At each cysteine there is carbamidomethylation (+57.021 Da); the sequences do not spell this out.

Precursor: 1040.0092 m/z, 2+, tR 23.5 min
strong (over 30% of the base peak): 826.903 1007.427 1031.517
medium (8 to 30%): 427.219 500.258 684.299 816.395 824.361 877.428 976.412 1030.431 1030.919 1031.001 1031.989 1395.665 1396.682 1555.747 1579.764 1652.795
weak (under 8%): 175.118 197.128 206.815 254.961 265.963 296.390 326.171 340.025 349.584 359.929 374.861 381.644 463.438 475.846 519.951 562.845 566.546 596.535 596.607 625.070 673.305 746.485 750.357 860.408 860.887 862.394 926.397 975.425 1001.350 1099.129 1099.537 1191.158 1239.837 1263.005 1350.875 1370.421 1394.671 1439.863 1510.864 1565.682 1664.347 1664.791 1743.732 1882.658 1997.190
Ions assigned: 175.118 is y1, 500.258 is y4, 816.395 is y7, 1555.747 is y14, 1652.795 is y15, 826.903 is y15²⁺, 877.428 is y16²⁺, 197.128 is b2, 326.171 is b3, 427.219 is b4, 1579.764 is b15, 860.408 is b8-H2O, 1031.001 is precursor-H2O²⁺
Possible peptides: {"PVETPPEQNGTLTSQPNNR": "90%"}
Mods: none
Elemental formula: C86H139N27O33
Precursor mass error: +0.5 ppm
Observed mass: 2078.004 Da
Order taken from the database: P1-V2, P6-L12, T13-Q15, P16-N18

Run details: Recorded for this sample: run type: standard. Fragmentation was done with HCD. These are synthetic peptides, not a digest.